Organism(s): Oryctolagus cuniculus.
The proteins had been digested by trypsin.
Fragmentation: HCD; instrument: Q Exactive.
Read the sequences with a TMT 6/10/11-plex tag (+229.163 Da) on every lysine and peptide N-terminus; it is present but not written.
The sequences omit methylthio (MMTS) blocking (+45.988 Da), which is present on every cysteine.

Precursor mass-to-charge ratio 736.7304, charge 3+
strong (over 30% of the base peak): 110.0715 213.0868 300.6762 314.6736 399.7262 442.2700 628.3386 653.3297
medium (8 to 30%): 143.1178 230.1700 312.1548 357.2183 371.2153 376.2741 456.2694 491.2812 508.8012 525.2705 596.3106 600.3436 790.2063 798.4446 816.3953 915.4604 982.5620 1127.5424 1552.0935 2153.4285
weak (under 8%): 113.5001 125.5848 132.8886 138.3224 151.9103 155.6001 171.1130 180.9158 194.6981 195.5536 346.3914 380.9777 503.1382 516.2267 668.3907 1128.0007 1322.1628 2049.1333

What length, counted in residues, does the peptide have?
Residues: 17.

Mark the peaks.
ion	m/z
y1+	376.27
y2+	525.27
y3+	596.31
y4+	653.33
y5+	816.40
y6+	915.46
y8+	1127.54
b3+	491.28
b4+	628.34
b4++	314.67
b5++	371.22
b6+	798.44
b6++	399.73
b7++	456.27
b8+	982.56
a4+	600.34
internal IG-CO	143.12
internal IG	171.11
internal PD	213.09
internal VPD	312.15
imm H	110.07
intact tag	230.17

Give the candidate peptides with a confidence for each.
GFGHIGIAVPDVYGACK
Confidence in the match: high

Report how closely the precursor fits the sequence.
Using the theoretical m/z of 736.7285, one obtains an error of +2.6 ppm.

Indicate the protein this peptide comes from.
Lactoylglutathione lyase (GLO1, A0A5F9DEA1), residues 146 to 162; it is shared, with other genes numbering 1.

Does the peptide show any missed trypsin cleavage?
No site was missed.